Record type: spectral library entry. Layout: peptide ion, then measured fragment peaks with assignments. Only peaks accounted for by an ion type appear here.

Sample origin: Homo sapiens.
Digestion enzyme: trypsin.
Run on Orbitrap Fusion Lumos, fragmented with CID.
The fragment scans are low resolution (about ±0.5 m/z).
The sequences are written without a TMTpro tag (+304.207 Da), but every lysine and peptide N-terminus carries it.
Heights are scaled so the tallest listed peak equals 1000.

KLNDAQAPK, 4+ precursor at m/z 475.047
mass:274.6 int:1000 label:y2²⁺; mass:451.1 int:429 label:y1; mass:548.2 int:585 label:y2; mass:549.2 int:129 label:y2 isotope; mass:639.8 int:261 label:b6²⁺; mass:675.1 int:599 label:b7²⁺
Reliability: strong, 90%

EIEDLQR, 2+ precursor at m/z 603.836
mass:174.9 int:44 label:y1; mass:286.0 int:45 label:y2-NH3; mass:303.0 int:31 label:y2; mass:406.1 int:32 label:a1; mass:416.1 int:985 label:y3; mass:417.1 int:50 label:y3 isotope; mass:434.0 int:145 label:b1; mass:531.3 int:21 label:y4; mass:547.2 int:77 label:b2; mass:594.8 int:140 label:parent-H2O²⁺;
mass:676.1 int:50 label:b3; mass:773.1 int:141 label:y6; mass:791.2 int:1000 label:b4; mass:904.4 int:143 label:b5; mass:1032.3 int:108 label:b6
Reliability: very strong, 98%

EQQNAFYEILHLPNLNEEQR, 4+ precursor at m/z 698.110
mass:394.7 int:72 label:y6²⁺; mass:402.7 int:340 label:b4²⁺; mass:434.1 int:146 label:b1; mass:438.1 int:1000 label:b5²⁺; mass:500.1 int:106 label:y8²⁺; mass:556.7 int:74 label:y9²⁺; mass:562.1 int:146 label:b2; mass:590.1 int:88 label:y14³⁺; mass:625.2 int:112 label:y10²⁺; mass:639.1 int:119 label:y15³⁺;
mass:675.2 int:96 label:y5; mass:681.7 int:78 label:y11²⁺; mass:690.1 int:70 label:b3; mass:738.2 int:99 label:y12²⁺; mass:803.3 int:239 label:y13²⁺; mass:875.2 int:144 label:b5; mass:884.3 int:665 label:y14²⁺; mass:895.8 int:123 label:b12²⁺; mass:958.3 int:737 label:y15²⁺; mass:993.7 int:184 label:y16²⁺;
mass:1050.8 int:142 label:y17²⁺
Reliability: very strong, 99%